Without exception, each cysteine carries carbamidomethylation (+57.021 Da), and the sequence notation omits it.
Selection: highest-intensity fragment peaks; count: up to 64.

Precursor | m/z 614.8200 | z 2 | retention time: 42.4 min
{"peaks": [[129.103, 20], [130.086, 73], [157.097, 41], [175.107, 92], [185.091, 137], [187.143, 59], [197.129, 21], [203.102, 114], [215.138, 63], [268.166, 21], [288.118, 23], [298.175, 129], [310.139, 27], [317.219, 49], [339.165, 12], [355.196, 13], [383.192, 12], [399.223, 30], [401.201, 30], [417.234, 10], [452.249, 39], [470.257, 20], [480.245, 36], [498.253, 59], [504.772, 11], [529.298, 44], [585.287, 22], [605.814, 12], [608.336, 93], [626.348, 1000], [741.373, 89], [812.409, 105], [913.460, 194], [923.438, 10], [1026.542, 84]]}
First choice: TTLTADPPDGIK (prob. 99%)
Error: -7.5 ppm | Bonds covered: 7 of 11 | From protein: Ubiquitin-conjugating enzyme E2 S (UBE2S, Q16763) | Taxon: Homo sapiens | Precursor neutral mass: 1227.625 Da | Residues whose order the peaks leave open: P8-D9, G10-K12
Identified fragments:
  129.103 y1-H2O
  130.086 y1-NH3
  175.107 a2
  185.091 b2-H2O
  187.143 internal TL-CO
  197.129 internal TL-H2O
  203.102 b2
  215.138 internal TL
  288.118 internal TAD
  298.175 b3-H2O
  310.139 internal DPP
  317.219 y3
  383.192 internal PDGI
  399.223 b4-H2O
  401.201 internal LTAD
  417.234 b4
  470.257 b5-H2O
  480.245 internal PPDGI
  504.772 y10-H2O++
  529.298 y5
  585.287 b6-H2O
  605.814 precursor-H2O++
  608.336 y6-H2O
  626.348 y6
  741.373 y7
  812.409 y8
  913.460 y9
  1026.542 y10

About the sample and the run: The sample comes from Homo sapiens. Fragment ions were generated by HCD.